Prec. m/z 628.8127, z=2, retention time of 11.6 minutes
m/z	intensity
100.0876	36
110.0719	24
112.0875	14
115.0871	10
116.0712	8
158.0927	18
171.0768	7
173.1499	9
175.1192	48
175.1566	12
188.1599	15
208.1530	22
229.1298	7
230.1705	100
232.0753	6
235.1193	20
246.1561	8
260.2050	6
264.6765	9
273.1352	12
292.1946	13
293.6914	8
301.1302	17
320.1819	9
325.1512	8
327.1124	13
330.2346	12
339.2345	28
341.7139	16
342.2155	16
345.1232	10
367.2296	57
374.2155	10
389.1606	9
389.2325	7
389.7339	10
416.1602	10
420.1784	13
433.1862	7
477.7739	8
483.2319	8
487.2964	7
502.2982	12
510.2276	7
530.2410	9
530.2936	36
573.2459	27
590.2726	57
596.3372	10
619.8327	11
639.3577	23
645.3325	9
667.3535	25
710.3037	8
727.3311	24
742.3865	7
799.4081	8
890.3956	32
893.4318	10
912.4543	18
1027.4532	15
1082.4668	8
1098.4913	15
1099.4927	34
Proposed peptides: {"(+229.16)-HYHPSC(+57.02)AR": "99%"}
Precursor error: +2.0 ppm | Share of listed intensity explained: 59% | Stretches of unproven order: P4-C6
Ion assignments: {"y1": 175.1192, "y2": 246.1561, "y5": 590.2726, "y6": 727.3311, "y7": 890.3956, "b1": 367.2296, "b2": 530.2936, "b3": 667.3535, "y1-NH3": 158.0927, "y2-NH3": 229.1298, "y3-NH3": 389.1606, "y5-NH3": 573.2459, "y6-NH3": 710.3037, "a1": 339.2345, "a2": 502.2982, "a3": 639.3577, "internal C(+57.02)A": 232.0753, "internal HP": 235.1193, "internal YH-CO": 273.1352, "internal YH": 301.1302, "internal PSC(+57.02)-H2O": 327.1124, "internal PSC(+57.02)": 345.1232, "internal PSC(+57.02)A": 416.1602, "immonium H": 110.0719, "immonium R-NH3": 112.0875, "tag ion": 230.1705}

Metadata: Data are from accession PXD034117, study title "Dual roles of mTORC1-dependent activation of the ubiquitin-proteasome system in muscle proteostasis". This one is from Mus musculus. The peptides come from proteins digested with trypsin. Tandem mass spectra were obtained on Q Exactive HF.